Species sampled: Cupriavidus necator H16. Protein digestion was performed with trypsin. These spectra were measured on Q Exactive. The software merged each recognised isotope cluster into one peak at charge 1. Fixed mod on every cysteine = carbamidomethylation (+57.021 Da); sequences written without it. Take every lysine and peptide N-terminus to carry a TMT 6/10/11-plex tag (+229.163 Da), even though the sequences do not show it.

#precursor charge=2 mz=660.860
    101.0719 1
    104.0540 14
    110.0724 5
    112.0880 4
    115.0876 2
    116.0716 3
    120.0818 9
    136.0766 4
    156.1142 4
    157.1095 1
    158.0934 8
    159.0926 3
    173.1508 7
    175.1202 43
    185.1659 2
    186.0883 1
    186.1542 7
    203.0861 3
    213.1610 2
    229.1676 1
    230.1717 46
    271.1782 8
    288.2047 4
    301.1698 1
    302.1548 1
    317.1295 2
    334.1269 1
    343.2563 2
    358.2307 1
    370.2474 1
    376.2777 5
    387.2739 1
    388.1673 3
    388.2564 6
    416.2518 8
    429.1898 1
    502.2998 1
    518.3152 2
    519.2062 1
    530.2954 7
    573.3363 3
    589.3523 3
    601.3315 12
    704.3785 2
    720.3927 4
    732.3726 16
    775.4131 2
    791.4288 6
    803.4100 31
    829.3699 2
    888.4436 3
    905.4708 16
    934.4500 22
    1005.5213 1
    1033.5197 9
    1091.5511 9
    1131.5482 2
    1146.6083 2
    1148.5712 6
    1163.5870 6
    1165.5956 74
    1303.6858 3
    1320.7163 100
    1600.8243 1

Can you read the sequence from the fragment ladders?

The precursor ion at m/z 660.860 carries charge 2+, so its neutral mass is 1319.705 Da.

y series read C-terminus first; origin at water plus a proton (19.018):
y1 175.1202: +156.1024 = R
y2 288.2047: +113.0845 = L/I
y3 387.2739: +99.0692 = V
y4 518.3152: +131.0413 = M
y5 589.3523: +71.0371 = A
y6 720.3927: +131.0404 = M
y7 791.4288: +71.0361 = A
y8 905.4708: +114.0420 = N
Taking the last y ion from MH+ leaves 415.24 = W with the terminal +229.16

The b series goes from the N-terminus, and its starting value is a proton (1.007):
b1 416.2518: +415.2445 = W with the terminal +229.16
b2 530.2954: +114.0436 = N
b3 601.3315: +71.0361 = A
b4 732.3726: +131.0411 = M
b5 803.4100: +71.0374 = A
b6 934.4500: +131.0400 = M
b7 1033.5197: +99.0697 = V
b8 1146.6083: +113.0886 = L/I
Final b -> MH+ less water: 156.09 = R

The spectrum matches WNAMAMVLR, whose calculated mass is 1319.705 Da. The mass differences alone cannot distinguish L from I.

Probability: 0.99
Fragment annotation: {"104.0540": "imm M", "112.0880": "imm R-NH3", "157.1095": "y1-H2O", "158.0934": "y1-NH3", "159.0926": "imm W", "175.1202": "y1", "185.1659": "int(VL-CO)", "186.0883": "int(NA)", "203.0861": "int(AM)", "213.1610": "int(VL)", "230.1717": "whole tag", "271.1782": "y2-NH3", "288.2047": "y2", "302.1548": "int(AMV)", "317.1295": "int(NAM)", "334.1269": "int(MAM)", "370.2474": "y3-NH3", "387.2739": "y3", "388.1673": "int(NAMA)", "388.2564": "a1", "416.2518": "b1", "502.2998": "a2", "518.3152": "y4", "530.2954": "b2", "573.3363": "a3", "589.3523": "y5", "601.3315": "b3", "704.3785": "a4", "720.3927": "y6", "732.3726": "b4", "775.4131": "a5", "791.4288": "y7", "803.4100": "b5", "888.4436": "y8-NH3", "905.4708": "y8", "934.4500": "b6", "1005.5213": "a7", "1033.5197": "b7", "1146.6083": "b8", "1320.7163": "precursor"}